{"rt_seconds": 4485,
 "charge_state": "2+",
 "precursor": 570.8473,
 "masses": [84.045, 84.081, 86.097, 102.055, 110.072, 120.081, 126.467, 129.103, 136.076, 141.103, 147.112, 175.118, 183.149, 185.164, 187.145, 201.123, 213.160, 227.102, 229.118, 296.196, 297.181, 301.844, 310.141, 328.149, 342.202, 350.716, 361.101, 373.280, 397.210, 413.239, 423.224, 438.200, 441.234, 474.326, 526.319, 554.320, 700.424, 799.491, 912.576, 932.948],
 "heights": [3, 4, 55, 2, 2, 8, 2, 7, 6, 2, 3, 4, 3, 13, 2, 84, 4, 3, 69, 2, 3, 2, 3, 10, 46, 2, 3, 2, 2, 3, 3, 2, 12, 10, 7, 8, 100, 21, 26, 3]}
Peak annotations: 147.112 [y1 +K], 373.280 [y3 +LL], 474.326 [y4 +T], 700.424 [y6 +PE], 350.716 [y6^2], 799.491 [y7 +V], 912.576 [y8 +L], 229.118 [b2 +DI], 342.202 [b3 +L], 129.103 [y1-H2O], 201.123 [a2], 185.164 [int(LV-CO)], 213.160 [int(LV)], 227.102 [int(PE)], 310.141 [int(PET-H2O)], 328.149 [int(PET)], 441.234 [int(PETL)], 554.320 [int(PETLL)], 84.045 [imm. E-H2O], 84.081 [imm. K-NH3], 86.097 [imm. L/I], 102.055 [imm. E]
Ranking:
* DILVPETLLK (0.99)
Chemical formula: C53H93N11O16
Calculated mass: 1139.6802 Da
Mass error: -0.1 ppm
Cleavages seen: 6 of 9
Protein's organism: Sordaria macrospora
Measured neutral mass: 1139.680 Da
Peptide ends: one end was not made by the enzyme
Stretches of unproven order: D1-I2, P5-E6

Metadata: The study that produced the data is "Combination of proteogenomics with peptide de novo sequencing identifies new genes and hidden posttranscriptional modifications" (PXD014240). Sample source (organism): Sordaria macrospora. Sample details: strain: R19027 (wild type); genotype: wild type; genome: PRJNA391581; material: mycelium; time: 7 days; medium: BMM liquid medium; method: trypsin digestion, pH 8. Proteolysis was carried out with trypsin.